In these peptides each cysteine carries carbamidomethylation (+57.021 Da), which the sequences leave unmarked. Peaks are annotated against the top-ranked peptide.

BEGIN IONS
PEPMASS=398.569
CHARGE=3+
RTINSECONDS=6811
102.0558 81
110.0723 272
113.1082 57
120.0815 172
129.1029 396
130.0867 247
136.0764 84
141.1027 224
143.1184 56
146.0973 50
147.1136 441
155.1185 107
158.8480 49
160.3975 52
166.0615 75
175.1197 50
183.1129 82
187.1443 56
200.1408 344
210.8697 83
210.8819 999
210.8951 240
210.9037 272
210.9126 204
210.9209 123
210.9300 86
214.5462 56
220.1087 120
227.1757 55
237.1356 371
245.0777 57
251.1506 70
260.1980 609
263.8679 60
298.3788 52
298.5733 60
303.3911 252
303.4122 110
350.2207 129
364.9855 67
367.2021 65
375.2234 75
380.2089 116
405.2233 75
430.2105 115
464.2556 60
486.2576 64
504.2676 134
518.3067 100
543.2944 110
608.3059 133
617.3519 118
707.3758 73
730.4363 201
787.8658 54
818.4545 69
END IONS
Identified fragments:
* 102.06 = imm(E)
* 110.07 = imm(H)
* 129.10 = y1-18
* 130.09 = y1-17
* 147.11 = y1
* 200.14 = a2
* 260.20 = y2
* 350.22 = IVH internal
* 375.22 = y3
* 464.26 = b4
* 486.26 = y4-18
* 504.27 = y4
* 617.35 = y5
* 730.44 = y6
Matches:
- NIVHILEDIK: confident, 99%
PTMs: none; Elemental formula: C54H92N14O16; Calculated mass: 1192.6816 Da; Intensity explained: 37%; Backbone bonds with an ion: 6 of 9; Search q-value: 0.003; Order not shown by the fragments: N1-H4

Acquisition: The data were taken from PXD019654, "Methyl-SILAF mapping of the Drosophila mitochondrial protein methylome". The sample is from Drosophila melanogaster. Peptides were generated by digestion with trypsin. MS2 fragmentation method: HCD.